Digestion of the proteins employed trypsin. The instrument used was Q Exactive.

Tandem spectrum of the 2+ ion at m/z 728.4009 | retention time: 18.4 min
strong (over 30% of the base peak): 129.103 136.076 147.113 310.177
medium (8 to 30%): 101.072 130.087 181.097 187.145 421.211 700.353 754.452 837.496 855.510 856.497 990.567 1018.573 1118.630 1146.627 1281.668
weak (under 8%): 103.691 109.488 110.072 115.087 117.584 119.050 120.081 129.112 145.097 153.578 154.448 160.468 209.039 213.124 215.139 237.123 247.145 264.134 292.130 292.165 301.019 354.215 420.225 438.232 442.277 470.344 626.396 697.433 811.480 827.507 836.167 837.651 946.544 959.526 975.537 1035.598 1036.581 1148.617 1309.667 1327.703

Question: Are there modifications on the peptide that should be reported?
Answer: Modifications to report: none.

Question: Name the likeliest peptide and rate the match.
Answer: ATLRLAAGTYQYK
Estimated confidence: 0.99
Could also be: none in contention

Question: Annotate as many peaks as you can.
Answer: 136.076 is imm(Y), 129.103 is y1-H2O+, 147.113 is y1+, 310.177 is y2+, 130.087 is y1-NH3+, 855.510 is b9+, 1146.627 is b11+, 101.072 is imm(Q), 1018.573 is b10+, 990.567 is a10+, 1118.630 is a11+, 837.496 is b9-H2O+, 421.211 is y3-NH3+, 754.452 is b8+, 187.145 is int(TL-CO), 292.130 is int(YQ), 442.277 is b4+, 420.225 is y3-H2O+, 292.165 is y2-H2O+, 626.396 is b6+, 697.433 is b7+, 827.507 is a9+, 145.097 is a2+, 1309.667 is b12+, 129.112 is imm(R), 215.139 is int(TL), 438.232 is y3+, 264.134 is int(YQ-CO)

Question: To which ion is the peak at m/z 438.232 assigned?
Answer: Peak m/z 438.232 -> y3+: the last 3 residues (QYK), charge 1+.

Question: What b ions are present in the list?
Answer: b4, b6, b7, b8, b9, b10, b11 and b12.